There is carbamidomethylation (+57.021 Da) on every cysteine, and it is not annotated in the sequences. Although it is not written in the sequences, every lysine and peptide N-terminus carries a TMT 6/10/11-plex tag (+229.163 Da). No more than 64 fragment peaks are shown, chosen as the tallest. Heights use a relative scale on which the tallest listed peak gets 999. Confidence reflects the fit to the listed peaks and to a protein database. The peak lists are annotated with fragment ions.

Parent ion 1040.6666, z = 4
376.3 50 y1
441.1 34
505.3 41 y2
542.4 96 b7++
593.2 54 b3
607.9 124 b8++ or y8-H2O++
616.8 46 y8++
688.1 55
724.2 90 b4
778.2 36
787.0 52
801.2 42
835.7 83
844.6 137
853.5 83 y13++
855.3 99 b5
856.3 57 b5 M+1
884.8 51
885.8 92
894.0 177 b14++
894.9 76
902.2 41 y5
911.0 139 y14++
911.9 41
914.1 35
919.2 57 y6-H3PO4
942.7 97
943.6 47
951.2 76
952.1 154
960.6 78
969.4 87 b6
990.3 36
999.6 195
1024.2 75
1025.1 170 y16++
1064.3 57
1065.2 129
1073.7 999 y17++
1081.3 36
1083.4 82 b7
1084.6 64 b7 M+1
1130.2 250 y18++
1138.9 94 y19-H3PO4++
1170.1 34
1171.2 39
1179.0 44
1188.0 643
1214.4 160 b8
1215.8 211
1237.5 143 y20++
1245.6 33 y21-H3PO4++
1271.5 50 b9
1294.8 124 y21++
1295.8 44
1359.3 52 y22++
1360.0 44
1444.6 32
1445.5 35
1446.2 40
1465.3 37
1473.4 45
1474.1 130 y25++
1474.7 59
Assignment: FSEMMNNMGGDEDVDLPEVDGADDDSQDS(+79.97)DDEK
How sure: 85%
Also possible: FSEMMNNMGGDEDVDLPEVDGADDDS(+79.97)QDSDDEK (15%)
Localization is not certain.
Modified residues: phosphorylation on S29
Calculated monoisotopic mass: 4158.6431 Da
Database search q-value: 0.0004
Observed mass: 4158.637 Da

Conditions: Sample species: Homo sapiens. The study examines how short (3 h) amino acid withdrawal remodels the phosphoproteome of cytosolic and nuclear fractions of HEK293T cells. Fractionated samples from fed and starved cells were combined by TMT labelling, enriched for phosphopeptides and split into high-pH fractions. Sample details: strain: HEK293T; material: cells; extract: phosphopeptide enrichment (Fe-NTA); fraction: 3. Protein cleavage by trypsin. Fragment spectra were generated by CID and measured on Orbitrap Fusion Lumos. Expect fragment mass errors of up to 0.5 m/z.